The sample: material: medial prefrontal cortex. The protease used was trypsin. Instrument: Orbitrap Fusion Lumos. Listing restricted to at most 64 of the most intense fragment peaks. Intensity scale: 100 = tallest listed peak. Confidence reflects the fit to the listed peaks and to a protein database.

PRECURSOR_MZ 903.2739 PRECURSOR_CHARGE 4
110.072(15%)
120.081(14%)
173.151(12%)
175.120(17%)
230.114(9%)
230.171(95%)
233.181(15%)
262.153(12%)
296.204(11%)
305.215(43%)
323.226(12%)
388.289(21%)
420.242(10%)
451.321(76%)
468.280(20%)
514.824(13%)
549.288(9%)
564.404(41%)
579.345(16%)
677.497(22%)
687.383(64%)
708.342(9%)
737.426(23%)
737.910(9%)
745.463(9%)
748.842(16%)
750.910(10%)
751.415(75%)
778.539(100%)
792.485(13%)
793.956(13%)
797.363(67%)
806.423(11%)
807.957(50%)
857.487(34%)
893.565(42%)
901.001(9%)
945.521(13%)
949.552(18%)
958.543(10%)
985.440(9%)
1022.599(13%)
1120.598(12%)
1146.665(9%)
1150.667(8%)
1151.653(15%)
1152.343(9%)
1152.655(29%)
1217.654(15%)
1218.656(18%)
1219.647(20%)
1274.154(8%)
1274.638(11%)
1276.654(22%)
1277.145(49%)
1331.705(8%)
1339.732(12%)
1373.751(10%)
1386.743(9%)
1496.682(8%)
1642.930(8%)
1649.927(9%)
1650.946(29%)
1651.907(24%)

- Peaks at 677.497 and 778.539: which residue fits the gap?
  The interval measures 101.042 and matches threonine (T), residue mass 101.048.

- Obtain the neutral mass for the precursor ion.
  Evaluating 4 × (m/z − 1.00728) gives 3609.066 Da.

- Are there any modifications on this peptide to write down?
  Yes, it is modified: a TMTpro tag on the N-terminus, a TMTpro tag on K2, a TMTpro tag on K13 and a TMTpro tag on K20.

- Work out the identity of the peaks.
  y1 at 451.321; y2 at 564.404; y3 at 677.497; y4 at 778.539; y7 at 1150.667; b1 at 468.280; b3++ at 514.824; b4++ at 579.345; b6 at 1373.751; b6++ at 687.383; b7++ at 751.415; b8++ at 807.957; b9++ at 857.487; b10++ at 901.001; tag ion at 305.215

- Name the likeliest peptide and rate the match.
  [TMTpro]-YK[TMTpro]QETDQLVSNLK[TMTpro]EENTLLK[TMTpro]
Est. probability: 90%

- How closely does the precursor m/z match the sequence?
  The calculated m/z comes out at 903.2766, for an error of -3.0 ppm.

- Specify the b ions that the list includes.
  b1, b3, b4, b6, b7, b8, b9 and b10.

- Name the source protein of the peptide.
  Unconventional myosin-Va (Myo5a, Q99104), residues 1016 to 1035.